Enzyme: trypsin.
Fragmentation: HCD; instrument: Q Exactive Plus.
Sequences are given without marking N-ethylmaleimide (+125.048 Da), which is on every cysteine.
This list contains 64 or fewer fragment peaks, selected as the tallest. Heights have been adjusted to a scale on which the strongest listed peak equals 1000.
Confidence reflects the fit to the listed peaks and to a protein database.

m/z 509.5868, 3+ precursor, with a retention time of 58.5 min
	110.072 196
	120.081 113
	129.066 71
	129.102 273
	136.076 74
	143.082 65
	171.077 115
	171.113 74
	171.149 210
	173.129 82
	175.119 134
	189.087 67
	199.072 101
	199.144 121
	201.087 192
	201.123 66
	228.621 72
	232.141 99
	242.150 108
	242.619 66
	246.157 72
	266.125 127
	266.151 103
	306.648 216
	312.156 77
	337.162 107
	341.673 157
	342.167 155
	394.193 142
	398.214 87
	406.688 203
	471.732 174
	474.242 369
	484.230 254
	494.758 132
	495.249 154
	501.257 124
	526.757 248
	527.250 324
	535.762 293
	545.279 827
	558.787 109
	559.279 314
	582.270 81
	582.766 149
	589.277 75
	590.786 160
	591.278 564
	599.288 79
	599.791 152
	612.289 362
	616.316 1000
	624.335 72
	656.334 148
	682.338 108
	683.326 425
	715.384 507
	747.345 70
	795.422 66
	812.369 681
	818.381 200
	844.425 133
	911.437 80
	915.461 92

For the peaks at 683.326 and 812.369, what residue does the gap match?
Subtraction gives 129.043, which matches the residue mass of glutamate (E) (129.043).

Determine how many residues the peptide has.
14 residues.

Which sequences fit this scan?
HQAFQAEVAANQGR
Confidence: 99%

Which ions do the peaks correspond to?
616.316 [y6] | 545.279 [y5] | 812.369 [b7] | 715.384 [y7] | 683.326 [b6] | 474.242 [y4] | 612.289 [b5] | 484.230 [b4] | 306.648 [b5^2] | 406.688 [b7^2] | 110.072 [H immonium] | 201.087 [internal AE] | 342.167 [b6^2] | 175.119 [y1] | 844.425 [y8] | 266.125 [b2] | 120.081 [F immonium] | 242.150 [internal VAA] | 337.162 [b3] | 232.141 [y2] | 915.461 [y9] | 911.437 [b8] | 599.288 [y6-17] | 171.113 [internal VA] | 242.619 [b4^2] | 143.082 [internal AA]

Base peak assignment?
The ion at m/z 616.316 is y6, corresponding to the last 6 residues (AANQGR), charge 1+.

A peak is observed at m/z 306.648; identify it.
What appears at m/z 306.648 is b5^2, namely the first 5 residues (HQAFQ), charge 2+.